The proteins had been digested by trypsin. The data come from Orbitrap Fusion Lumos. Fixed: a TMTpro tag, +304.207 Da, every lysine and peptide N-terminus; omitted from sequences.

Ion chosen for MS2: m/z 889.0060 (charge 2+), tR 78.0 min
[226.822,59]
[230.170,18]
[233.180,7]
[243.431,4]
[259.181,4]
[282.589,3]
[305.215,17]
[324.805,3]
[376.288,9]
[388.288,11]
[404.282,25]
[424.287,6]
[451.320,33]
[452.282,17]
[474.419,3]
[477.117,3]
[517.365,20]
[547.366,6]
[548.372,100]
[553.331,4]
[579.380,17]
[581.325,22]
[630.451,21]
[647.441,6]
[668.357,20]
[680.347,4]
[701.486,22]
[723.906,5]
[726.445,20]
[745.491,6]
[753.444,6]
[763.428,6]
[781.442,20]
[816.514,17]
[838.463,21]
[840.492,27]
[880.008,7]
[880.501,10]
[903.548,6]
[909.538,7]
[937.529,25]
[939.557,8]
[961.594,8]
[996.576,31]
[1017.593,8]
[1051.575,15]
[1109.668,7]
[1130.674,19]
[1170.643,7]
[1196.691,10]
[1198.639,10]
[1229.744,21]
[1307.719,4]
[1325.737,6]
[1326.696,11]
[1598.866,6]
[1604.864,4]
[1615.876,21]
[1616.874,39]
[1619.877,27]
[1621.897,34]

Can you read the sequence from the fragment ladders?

The 2+ precursor at m/z 889.0060 corresponds to a neutral mass of 1775.997 Da.

y fragments, read from the C-terminus, starting with one water and one proton (19.018):
y1 451.320: +432.302 = K(+304.21)
y2 579.380: +128.060 = Q
y3 726.445: +147.065 = F
y4 840.492: +114.047 = N
y5 939.557: +99.065 = V
y6 996.576: +57.019 = G
y7 1109.668: +113.092 = L/I
y8 1196.691: +87.023 = S
y9 1325.737: +129.046 = E
Last y ion to whole peptide (MH+): 451.27 = F with the terminal +304.21

For the b series, read from the N-terminus and start from a proton (1.007):
b1 452.282: +451.275 = F with the terminal +304.21
b2 581.325: +129.043 = E
b3 668.357: +87.032 = S
b4 781.442: +113.085 = L/I
b5 838.463: +57.021 = G
b6 937.529: +99.066 = V
b7 1051.575: +114.046 = N
b8 1198.639: +147.064 = F
b9 1326.696: +128.057 = Q
The whole peptide (MH+ - H2O) lies 432.30 above the last b ion, matching K(+304.21)

Spectrum assigned to FESLGVNFQK (calc. 1776.007 Da). Note that the steps do not separate L from I.

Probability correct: 0.99
Peaks accounted for: 451.320: y1 +K; 579.380: y2 +Q; 726.445: y3 +F; 840.492: y4 +N; 939.557: y5 +V; 996.576: y6 +G; 1109.668: y7 +L; 1196.691: y8 +S; 1325.737: y9 +E; 452.282: b1 +F; 581.325: b2 +E; 668.357: b3 +S; 781.442: b4 +L; 838.463: b5 +G; 937.529: b6 +V; 1051.575: b7 +N; 1198.639: b8 +F; 1326.696: b9 +Q; 1307.719: y9-H2O; 763.428: b4-H2O; 424.287: a1; 553.331: a2; 753.444: a4; 909.538: a6; 1170.643: a8; 880.008: prec-H2O(2+); 880.501: prec-NH3(2+); 305.215: cleaved tag